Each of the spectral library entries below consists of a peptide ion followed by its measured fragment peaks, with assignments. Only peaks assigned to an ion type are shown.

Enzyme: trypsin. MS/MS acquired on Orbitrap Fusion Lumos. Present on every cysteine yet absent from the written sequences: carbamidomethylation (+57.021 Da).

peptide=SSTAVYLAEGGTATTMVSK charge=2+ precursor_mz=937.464
129.102: 8 (y_1-H2O+)
136.075: 18 (immonium Y)
147.113: 8 (y_1+)
173.092: 17 (internal TA)
216.134: 6 (y_2-H2O+)
234.144: 46 (y_2+)
235.144: 6 (internal VY-CO)
249.160: 10 (internal YL-CO)
254.150: 7 (internal TAV-H2O)
258.108: 56 (b_3-H2O+)
263.139: 11 (internal VY)
272.160: 12 (internal TAV)
276.120: 16 (b_3+)
277.153: 11 (internal YL)
329.145: 100 (b_4-H2O+)
333.213: 23 (y_3+)
334.176: 10 (internal AVY)
347.155: 60 (b_4+)
348.194: 6 (internal YLA)
418.227: 12 (a_5+)
428.215: 24 (b_5-H2O+)
446.224: 35 (b_5+)
464.254: 28 (y_4+)
477.234: 7 (internal YLAE)
565.304: 33 (y_5+)
591.274: 14 (b_6-H2O+)
609.287: 11 (b_6+)
666.350: 27 (y_6+)
737.390: 23 (y_7+)
838.431: 10 (y_8+)
895.452: 30 (y_9+)
952.474: 73 (y_10+)
1063.505: 9 (y_11-H2O+)
1081.517: 56 (y_11+)
1134.556: 9 (y_12-H2O+)
1152.552: 90 (y_12+)
1265.640: 47 (y_13+)
1428.695: 53 (y_14+)
Reliability: 0.99

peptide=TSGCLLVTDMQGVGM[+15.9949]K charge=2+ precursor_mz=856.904
129.102: 14 (y_1-H2O+)
133.043: 30 (immonium C(cam))
147.113: 15 (y_1+)
161.091: 9 (a_2+)
171.076: 16 (b_2-H2O+)
189.087: 25 (b_2+)
228.097: 21 (b_3-H2O+)
287.171: 34 (y_3-CH4SO+)
305.091: 31 (internal SGC)
331.143: 17 (internal GCL)
351.168: 69 (y_3+)
378.145: 22 (a_4+)
386.240: 15 (y_4-CH4SO+)
388.132: 14 (b_4-H2O+)
406.138: 26 (b_4+)
418.175: 13 (internal SGCL)
443.261: 42 (y_5-CH4SO+)
450.238: 11 (y_4+)
483.204: 9 (y_9-NH3++)
491.232: 10 (a_5+)
501.214: 21 (b_5-H2O+)
507.263: 49 (y_5+)
519.224: 21 (b_5+)
618.296: 12 (y_6-NH3+)
635.320: 9 (y_6+)
702.363: 36 (y_7-CH4SO+)
766.355: 28 (y_7+)
817.391: 30 (y_8-CH4SO+)
881.390: 23 (y_8+)
918.431: 100 (y_9-CH4SO+)
982.432: 77 (y_9+)
1017.504: 96 (y_10-CH4SO+)
1081.501: 86 (y_10+)
1194.594: 37 (y_11+)
Reliability: 0.99

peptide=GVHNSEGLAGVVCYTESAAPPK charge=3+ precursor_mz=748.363
110.071: 3 (immonium H)
129.101: 5 (a_2+)
130.086: 2 (y_1-NH3+)
133.042: 5 (immonium C(cam))
136.075: 6 (immonium Y)
147.112: 4 (y_1+)
195.113: 2 (internal PP)
226.154: 3 (y_2-H2O+)
244.165: 18 (y_2+)
260.106: 6 (internal VC)
294.155: 4 (b_3+)
296.105: 6 (internal CY-CO)
323.208: 5 (y_3-H2O+)
324.103: 2 (internal CY)
341.217: 100 (y_3+)
408.199: 3 (b_4+)
412.257: 10 (y_4+)
433.211: 3 (b_9++)
483.297: 2 (y_5+)
495.232: 2 (b_5+)
511.252: 3 (b_11++)
570.323: 7 (y_6+)
606.262: 2 (b_6-H2O+)
624.266: 3 (b_6+)
681.301: 7 (b_7+)
699.366: 6 (y_7+)
794.373: 15 (b_8+)
800.411: 20 (y_8+)
837.394: 2 (b_16++)
865.409: 12 (b_9+)
904.426: 2 (b_10-H2O+)
905.404: 3 (b_10-NH3+)
922.436: 53 (b_10+)
963.484: 19 (y_9+)
993.505: 4 (a_11+)
1003.498: 2 (b_11-H2O+)
1021.500: 30 (b_11+)
1120.573: 11 (b_12+)
1123.509: 13 (y_10+)
1222.573: 10 (y_11+)
Reliability: 0.99